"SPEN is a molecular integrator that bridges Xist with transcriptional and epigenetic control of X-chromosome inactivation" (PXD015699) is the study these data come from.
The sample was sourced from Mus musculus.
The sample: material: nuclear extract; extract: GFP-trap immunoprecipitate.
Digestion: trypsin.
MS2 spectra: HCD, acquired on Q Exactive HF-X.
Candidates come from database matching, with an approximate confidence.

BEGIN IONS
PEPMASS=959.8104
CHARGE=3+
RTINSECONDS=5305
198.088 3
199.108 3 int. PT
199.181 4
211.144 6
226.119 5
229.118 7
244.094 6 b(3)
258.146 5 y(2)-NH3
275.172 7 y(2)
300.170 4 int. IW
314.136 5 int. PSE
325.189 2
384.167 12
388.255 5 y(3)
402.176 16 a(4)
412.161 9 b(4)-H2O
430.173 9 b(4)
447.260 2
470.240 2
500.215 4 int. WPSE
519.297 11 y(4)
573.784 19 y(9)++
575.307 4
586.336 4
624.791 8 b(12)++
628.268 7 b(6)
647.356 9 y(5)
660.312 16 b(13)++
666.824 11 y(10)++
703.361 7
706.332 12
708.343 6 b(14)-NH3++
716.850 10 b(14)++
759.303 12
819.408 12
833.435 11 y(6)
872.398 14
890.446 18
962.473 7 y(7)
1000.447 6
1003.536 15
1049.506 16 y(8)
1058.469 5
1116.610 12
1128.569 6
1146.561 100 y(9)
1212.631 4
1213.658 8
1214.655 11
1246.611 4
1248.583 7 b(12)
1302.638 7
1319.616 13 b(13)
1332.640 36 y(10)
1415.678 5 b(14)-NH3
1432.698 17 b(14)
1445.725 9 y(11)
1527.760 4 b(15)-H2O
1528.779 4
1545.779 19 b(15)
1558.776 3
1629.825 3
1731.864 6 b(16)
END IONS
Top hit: EGGWPTAAHNNIALIWPSEWQMIQK (confident, 99%)
Monoisotopic mass: 2876.4068 Da
Explained intensity: 66%
Bonds covered: 15 of 24
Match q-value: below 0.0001
Measured neutral mass: 2876.409 Da
Order taken from the database: E1-G3, P5-T6, A7-I12, Q24-K25